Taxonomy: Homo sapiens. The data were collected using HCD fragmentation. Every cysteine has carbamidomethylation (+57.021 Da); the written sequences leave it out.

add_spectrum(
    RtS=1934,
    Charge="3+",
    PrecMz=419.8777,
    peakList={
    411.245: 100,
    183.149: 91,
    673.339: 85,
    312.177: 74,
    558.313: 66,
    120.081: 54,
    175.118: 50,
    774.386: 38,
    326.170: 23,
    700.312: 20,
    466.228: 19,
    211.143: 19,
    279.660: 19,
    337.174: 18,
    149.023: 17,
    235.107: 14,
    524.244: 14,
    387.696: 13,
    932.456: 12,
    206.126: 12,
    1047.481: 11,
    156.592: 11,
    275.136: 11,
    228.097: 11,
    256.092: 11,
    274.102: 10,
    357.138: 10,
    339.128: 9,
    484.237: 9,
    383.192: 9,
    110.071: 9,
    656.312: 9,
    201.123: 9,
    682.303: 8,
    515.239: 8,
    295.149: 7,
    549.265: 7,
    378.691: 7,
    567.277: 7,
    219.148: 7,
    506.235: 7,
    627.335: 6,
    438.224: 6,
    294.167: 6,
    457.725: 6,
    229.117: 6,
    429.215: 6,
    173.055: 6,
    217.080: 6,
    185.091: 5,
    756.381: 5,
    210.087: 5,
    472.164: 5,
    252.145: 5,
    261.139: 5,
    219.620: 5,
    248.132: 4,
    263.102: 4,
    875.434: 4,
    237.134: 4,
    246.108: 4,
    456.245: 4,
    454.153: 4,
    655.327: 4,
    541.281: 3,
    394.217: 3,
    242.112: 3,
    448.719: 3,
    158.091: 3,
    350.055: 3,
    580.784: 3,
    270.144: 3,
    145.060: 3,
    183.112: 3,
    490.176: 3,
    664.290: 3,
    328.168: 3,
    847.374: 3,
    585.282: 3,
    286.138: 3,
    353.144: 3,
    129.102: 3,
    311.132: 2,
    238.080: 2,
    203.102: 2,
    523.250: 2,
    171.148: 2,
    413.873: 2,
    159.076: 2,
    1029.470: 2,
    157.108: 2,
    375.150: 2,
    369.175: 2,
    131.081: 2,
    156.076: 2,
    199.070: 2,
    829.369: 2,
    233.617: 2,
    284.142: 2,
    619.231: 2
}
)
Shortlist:
#1 PIDGTTN(+0.98)FVHR (99%)
Mods: deamidation on N7 | Molecular formula: C55H84N16O18 | Monoisotopic mass: 1256.6150 Da | Cleavages seen: 10 of 10 | Protein: Inositol monophosphatase 1 (IMPA1, P29218) | Location: 91-101 | Taxon: Homo sapiens | Neutral mass: 1256.611 Da | Residues whose order the peaks leave open: none
Marked peaks: [(110.071, "imm H"), (120.081, "imm F"), (131.081, "GT-CO internal"), (145.060, "DG-CO internal"), (156.592, "y2 2+"), (157.108, "y1-H2O"), (158.091, "y1-NH3"), (159.076, "GT internal"), (173.055, "DG internal"), (175.118, "y1"), (183.149, "a2"), (185.091, "TT-H2O internal"), (199.070, "TN(+0.98)-H2O internal"), (201.123, "ID-CO internal"), (203.102, "TT internal"), (206.126, "y3 2+"), (211.143, "b2"), (217.080, "TN(+0.98) internal"), (229.117, "ID internal"), (235.107, "N(+0.98)F-CO internal"), (237.134, "VH internal"), (256.092, "DGT-H2O internal"), (263.102, "N(+0.98)F internal"), (274.102, "DGT internal"), (279.660, "y4 2+"), (286.138, "IDG internal"), (294.167, "y2-H2O"), (295.149, "y2-NH3"), (312.177, "y2"), (326.170, "b3"), (337.174, "y5 2+"), (375.150, "DGTT internal"), (378.691, "y6-H2O 2+"), (383.192, "b4"), (387.696, "y6 2+"), (394.217, "y3-NH3"), (411.245, "y3"), (413.873, "p-H2O 3+"), (429.215, "y7-H2O 2+"), (438.224, "y7 2+"), (456.245, "a5"), (457.725, "y8-H2O 2+"), (466.228, "b5-H2O"), (484.237, "b5"), (515.239, "y9-H2O 2+"), (524.244, "y9 2+"), (541.281, "y4-NH3"), (558.313, "y4"), (567.277, "b6-H2O"), (580.784, "y10 2+"), (585.282, "b6"), (656.312, "y5-NH3"), (673.339, "y5"), (682.303, "b7-H2O"), (700.312, "b7"), (756.381, "y6-H2O"), (774.386, "y6"), (829.369, "b8-H2O"), (847.374, "b8"), (875.434, "y7"), (932.456, "y8"), (1029.470, "y9-H2O"), (1047.481, "y9")]